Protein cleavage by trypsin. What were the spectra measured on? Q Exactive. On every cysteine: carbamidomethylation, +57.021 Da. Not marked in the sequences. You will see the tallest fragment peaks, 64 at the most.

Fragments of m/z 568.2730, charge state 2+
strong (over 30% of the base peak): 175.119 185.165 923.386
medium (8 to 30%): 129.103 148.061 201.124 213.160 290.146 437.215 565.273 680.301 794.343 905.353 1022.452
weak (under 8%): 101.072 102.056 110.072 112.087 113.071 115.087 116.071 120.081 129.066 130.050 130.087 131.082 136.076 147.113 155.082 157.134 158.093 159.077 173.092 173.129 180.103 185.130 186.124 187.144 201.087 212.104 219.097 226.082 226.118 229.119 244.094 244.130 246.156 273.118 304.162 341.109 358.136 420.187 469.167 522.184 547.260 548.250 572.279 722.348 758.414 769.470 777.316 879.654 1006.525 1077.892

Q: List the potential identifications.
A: IVENDQFDR 99%

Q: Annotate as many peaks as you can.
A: 101.07 = immonium Q | 102.06 = immonium E | 112.09 = immonium R-NH3 | 120.08 = immonium F | 158.09 = y1-NH3 | 175.12 = y1 | 185.17 = a2 | 201.12 = int(VE-CO) | 213.16 = b2 | 226.08 = int(EN-H2O) | 229.12 = int(VE) | 244.09 = int(EN) | 273.12 = y2-NH3 | 290.15 = y2 | 358.14 = int(NDQ) | 420.19 = y3-NH3 | 437.22 = y3 | 547.26 = y4-H2O | 548.25 = y4-NH3 | 565.27 = y4 | 680.30 = y5 | 777.32 = y6-NH3 | 794.34 = y6 | 923.39 = y7 | 1022.45 = y8

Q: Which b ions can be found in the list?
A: b2.

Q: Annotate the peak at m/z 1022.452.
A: Ion y8 is the peak at m/z 1022.452: the last 8 residues (VENDQFDR), charge 1+.

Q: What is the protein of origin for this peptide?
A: DNA-directed RNA polymerase subunit beta (rpoB, Q7WRD9), residues 972 to 980.